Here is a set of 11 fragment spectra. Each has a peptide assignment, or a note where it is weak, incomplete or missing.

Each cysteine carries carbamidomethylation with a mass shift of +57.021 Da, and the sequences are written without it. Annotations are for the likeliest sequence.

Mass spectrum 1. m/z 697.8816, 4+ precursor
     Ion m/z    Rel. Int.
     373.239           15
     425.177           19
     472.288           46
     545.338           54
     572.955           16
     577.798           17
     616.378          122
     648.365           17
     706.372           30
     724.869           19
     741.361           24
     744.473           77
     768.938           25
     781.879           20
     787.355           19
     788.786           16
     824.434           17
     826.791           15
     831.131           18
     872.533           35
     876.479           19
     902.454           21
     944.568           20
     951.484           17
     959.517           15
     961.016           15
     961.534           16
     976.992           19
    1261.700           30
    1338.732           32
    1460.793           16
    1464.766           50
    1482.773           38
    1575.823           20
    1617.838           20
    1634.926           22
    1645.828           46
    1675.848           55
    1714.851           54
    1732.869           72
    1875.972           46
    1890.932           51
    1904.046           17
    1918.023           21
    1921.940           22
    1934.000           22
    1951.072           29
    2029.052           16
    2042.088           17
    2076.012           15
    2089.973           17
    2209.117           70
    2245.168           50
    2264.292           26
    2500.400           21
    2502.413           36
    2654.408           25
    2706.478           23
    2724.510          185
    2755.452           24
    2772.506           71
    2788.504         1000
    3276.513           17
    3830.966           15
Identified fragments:
ion	m/z
y5	545.338
y6	616.378
y7	744.473
y8	872.533
y9^2	472.288
y16	1634.926
y22^3	788.786
b4	425.177
b10^2	577.798
b13^2	706.372
b14	1482.773
b15	1645.828
b16	1732.869
b14-H2O	1464.766
b16-H2O	1714.851
a15	1617.838
precursor	2788.504
Assignment: (+42.01)-ASSHTVLM(+15.99)RLVASAYSIAQKAGTIVR
Chance of being right: 0.90

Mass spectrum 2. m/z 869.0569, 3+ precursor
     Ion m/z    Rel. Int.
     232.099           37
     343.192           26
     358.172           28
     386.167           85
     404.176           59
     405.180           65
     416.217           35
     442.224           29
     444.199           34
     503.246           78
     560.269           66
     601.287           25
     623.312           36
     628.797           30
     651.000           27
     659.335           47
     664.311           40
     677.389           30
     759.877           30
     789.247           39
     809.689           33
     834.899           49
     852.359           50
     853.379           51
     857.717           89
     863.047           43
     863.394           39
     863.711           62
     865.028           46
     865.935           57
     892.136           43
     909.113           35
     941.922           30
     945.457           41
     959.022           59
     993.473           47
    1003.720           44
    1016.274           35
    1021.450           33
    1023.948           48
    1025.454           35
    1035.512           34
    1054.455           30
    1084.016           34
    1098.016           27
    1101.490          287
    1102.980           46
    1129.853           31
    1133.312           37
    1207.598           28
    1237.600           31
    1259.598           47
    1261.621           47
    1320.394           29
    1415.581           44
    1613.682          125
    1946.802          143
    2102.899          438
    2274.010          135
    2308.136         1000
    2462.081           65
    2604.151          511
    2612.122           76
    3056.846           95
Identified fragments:
ion	m/z
y11	1415.581
y13	1613.682
y16	1946.802
y18	2102.899
y19^2	1101.490
b5	404.176
b6	503.246
b7	560.269
b8	659.335
b14^2	664.311
b5-H2O	386.167
precursor-H2O^3	863.047
Assignment: SGSTAVGVM(+15.99)VSPTHM(+15.99)YFINCGDSR
Chance of being right: 0.90

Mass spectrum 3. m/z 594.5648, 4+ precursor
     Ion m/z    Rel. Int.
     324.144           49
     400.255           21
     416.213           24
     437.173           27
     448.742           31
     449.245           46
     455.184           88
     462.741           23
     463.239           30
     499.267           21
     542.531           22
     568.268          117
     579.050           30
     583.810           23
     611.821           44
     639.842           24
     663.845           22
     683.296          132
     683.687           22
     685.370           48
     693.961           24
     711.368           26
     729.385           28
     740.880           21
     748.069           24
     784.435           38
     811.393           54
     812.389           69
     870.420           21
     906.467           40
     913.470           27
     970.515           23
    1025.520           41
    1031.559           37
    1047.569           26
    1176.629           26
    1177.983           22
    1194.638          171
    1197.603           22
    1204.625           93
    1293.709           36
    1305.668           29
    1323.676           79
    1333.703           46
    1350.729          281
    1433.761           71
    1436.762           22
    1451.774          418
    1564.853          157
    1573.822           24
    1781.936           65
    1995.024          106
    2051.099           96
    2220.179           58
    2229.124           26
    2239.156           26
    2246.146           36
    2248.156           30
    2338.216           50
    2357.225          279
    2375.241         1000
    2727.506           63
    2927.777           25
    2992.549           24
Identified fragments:
ion	m/z
y10	1047.569
y11	1194.638
y12	1293.709
y13	1350.729
y14	1451.774
y15	1564.853
b2	324.144
b3	455.184
b4	568.268
b5	683.296
b6	811.393
b7^2	462.741
b8	1025.520
b18	1995.024
b20	2229.124
y11-H2O	1176.629
y13-NH3	1333.703
y14-H2O	1433.761
y20-H2O	2220.179
b3-H2O	437.173
b7-H2O	906.467
precursor	2375.241
int. KLTG	400.255
Assignment: HWMLDKLTGVFAPRPSTGPHK
Chance of being right: 0.99

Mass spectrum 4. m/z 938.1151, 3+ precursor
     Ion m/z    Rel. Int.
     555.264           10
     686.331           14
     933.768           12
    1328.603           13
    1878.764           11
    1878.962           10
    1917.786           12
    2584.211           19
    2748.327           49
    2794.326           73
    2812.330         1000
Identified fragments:
ion	m/z
y4	555.264
y10	1328.603
y21	2584.211
b12^2	686.331
precursor	2812.330
Assignment: EVTSHFQVTLNDIQLQM(+15.99)EQHNER
Chance of being right: 0.60
Competing matches: anything else (0.40)

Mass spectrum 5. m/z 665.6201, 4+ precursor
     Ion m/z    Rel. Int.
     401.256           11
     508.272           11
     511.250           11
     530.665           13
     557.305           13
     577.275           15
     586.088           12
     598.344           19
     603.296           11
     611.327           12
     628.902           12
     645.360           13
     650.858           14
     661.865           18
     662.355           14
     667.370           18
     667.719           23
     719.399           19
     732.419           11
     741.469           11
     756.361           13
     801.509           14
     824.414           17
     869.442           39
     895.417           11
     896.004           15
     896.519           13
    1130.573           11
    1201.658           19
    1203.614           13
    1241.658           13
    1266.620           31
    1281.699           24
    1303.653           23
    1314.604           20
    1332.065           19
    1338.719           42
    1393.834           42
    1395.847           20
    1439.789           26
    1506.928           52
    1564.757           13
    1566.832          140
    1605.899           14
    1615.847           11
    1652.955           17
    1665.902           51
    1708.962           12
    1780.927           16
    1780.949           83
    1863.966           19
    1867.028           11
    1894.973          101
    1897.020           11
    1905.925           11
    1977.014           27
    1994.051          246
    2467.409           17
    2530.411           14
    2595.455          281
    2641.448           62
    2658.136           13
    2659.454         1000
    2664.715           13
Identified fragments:
ion	m/z
y6	801.509
y6^2	401.256
y10^2	628.902
y11	1393.834
y12	1506.928
y14^2	896.004
y20	2530.411
b6	756.361
b7	869.442
b9^2	577.275
b10	1266.620
b12^3	511.250
precursor	2659.454
Assignment: EREQNVLHM(+15.99)LHQILTPFLLRR
Chance of being right: 0.90

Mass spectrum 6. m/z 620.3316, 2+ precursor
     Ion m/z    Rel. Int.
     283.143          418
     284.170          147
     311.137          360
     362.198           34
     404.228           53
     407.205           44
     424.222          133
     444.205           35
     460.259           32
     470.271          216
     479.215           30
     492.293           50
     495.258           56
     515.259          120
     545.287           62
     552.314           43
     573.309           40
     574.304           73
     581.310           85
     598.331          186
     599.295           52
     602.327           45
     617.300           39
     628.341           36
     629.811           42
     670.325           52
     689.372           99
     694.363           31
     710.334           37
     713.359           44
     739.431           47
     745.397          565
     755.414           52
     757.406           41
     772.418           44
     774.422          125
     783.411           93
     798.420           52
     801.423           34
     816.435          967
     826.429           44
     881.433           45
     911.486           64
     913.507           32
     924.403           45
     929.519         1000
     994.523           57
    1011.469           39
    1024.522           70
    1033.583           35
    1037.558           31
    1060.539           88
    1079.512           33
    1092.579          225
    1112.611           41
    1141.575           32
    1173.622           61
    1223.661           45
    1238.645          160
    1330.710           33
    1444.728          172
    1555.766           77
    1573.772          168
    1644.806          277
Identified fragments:
ion	m/z
y2	284.170
y4	470.271
y5	598.331
y6	745.397
y7	816.435
y8	929.519
y9	1092.579
b2	311.137
b3	424.222
b4	495.258
y7-H2O	798.420
a2	283.143
Assignment: FYLAFQSVHK
Chance of being right: 0.99

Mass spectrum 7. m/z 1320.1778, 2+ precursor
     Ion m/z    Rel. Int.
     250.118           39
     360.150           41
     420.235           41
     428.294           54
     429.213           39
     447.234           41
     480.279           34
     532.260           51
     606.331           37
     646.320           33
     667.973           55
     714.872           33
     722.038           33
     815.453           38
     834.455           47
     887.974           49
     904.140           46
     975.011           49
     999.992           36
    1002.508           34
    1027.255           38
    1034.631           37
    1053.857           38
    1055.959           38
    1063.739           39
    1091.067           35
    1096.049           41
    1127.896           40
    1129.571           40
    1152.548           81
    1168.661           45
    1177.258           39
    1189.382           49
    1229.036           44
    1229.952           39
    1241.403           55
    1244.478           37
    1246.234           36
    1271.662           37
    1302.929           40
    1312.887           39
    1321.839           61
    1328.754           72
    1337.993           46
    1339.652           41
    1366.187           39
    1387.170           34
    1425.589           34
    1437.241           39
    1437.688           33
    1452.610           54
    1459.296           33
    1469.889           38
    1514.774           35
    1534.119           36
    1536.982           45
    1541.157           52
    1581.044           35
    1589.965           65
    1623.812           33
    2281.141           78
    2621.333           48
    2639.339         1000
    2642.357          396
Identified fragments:
ion	m/z
y3	447.234
y9	1152.548
b8	815.453
precursor	2639.339
Assignment: LSILTASELGM(+15.99)ELLPATCYLWNK
Chance of being right: 0.60
Competing matches: anything else (0.40)

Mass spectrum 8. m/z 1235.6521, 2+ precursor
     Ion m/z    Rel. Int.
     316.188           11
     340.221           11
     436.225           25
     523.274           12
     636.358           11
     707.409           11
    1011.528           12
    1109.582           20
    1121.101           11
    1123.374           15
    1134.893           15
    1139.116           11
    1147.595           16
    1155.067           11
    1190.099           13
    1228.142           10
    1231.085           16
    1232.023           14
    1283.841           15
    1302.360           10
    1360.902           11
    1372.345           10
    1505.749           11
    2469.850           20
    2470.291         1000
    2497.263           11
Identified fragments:
ion	m/z
y7	707.409
y11	1147.595
b4	436.225
b6	636.358
b10	1109.582
precursor	2470.291
Assignment: GHQLSITCLVITPDDLAIFSAAK
Chance of being right: 0.60
Competing matches: anything else (0.40)

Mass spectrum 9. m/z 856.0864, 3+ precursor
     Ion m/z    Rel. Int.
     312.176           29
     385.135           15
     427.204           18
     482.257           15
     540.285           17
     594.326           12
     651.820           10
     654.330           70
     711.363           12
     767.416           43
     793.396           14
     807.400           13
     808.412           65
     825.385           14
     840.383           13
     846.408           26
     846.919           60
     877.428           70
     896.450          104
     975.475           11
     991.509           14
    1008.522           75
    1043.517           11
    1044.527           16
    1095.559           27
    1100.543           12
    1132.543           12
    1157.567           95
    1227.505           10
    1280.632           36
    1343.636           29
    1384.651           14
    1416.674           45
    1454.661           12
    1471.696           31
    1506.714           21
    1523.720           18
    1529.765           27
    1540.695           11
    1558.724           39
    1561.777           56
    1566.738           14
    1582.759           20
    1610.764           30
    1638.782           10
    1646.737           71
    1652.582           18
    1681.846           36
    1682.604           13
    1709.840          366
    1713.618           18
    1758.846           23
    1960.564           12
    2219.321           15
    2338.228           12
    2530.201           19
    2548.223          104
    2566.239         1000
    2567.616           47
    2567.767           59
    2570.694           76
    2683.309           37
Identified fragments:
ion	m/z
y2	312.176
y3	427.204
y4	540.285
y5	654.330
y6	767.416
y7	896.450
y8	1043.517
y9	1100.543
y10	1157.567
y12	1343.636
y13	1471.696
y14	1558.724
y16	1758.846
b6	808.412
b8	1008.522
b9	1095.559
b11	1280.632
b14	1523.720
y13-NH3	1454.661
y14-H2O	1540.695
b7-H2O	877.428
b8-NH3	991.509
b14-NH3	1506.714
precursor	2566.239
Assignment: RFYQNVSISQGEGGFEINLDHR
Chance of being right: 0.99

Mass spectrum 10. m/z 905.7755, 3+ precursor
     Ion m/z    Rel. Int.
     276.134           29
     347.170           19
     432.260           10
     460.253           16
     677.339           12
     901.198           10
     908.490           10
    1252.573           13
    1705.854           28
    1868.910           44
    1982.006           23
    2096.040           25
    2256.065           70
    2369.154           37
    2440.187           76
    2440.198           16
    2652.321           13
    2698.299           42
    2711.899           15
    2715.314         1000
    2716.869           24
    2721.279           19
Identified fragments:
ion	m/z
y15	1705.854
y16	1868.910
y17	1982.006
y18	2096.040
y19	2256.065
y20	2369.154
y21	2440.198
b2	276.134
b3	347.170
b4	460.253
b21	2440.187
a4	432.260
precursor	2715.314
Assignment: FQALCNLYGAITIAQAM(+15.99)IFCHTR
Chance of being right: 0.90

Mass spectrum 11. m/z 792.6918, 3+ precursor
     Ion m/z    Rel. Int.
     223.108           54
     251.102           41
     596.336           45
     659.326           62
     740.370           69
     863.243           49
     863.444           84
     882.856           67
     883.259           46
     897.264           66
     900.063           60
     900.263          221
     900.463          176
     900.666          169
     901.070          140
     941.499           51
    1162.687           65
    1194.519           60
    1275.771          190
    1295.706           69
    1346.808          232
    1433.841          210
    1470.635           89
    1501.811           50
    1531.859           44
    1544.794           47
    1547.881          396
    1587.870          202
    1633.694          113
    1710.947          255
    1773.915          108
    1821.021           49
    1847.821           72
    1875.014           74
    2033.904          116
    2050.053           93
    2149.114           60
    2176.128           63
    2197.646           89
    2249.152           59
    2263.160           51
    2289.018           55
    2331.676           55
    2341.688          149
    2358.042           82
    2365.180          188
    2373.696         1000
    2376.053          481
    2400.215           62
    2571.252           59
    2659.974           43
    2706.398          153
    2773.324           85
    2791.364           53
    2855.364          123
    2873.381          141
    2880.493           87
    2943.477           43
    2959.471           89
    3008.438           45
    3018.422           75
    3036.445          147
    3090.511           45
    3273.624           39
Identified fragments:
ion	m/z
y5	659.326
y10	1194.519
y12	1470.635
y13	1633.694
y15	1847.821
y16	2033.904
y19	2289.018
precursor	2376.053
Assignment: SPGTWTIYFEGADYESHLM(+15.99)R
Chance of being right: 0.90

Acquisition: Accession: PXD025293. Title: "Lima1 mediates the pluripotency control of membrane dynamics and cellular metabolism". The sample derives from Mus musculus. The study examines the role of Lima1 in mouse embryos and pluripotent stem cells, including its control by the naive pluripotency circuit and its function in membrane blebbing and mitochondrial energetics. This proteomics dataset identifies potential Lima1 interactors by proximity-dependent biotinylation followed by enrichment of biotinylated peptides. Enzyme: trypsin. For these measurements the instrument was timsTOF Pro. Charge deconvolution was applied to those fragments whose charge was readable.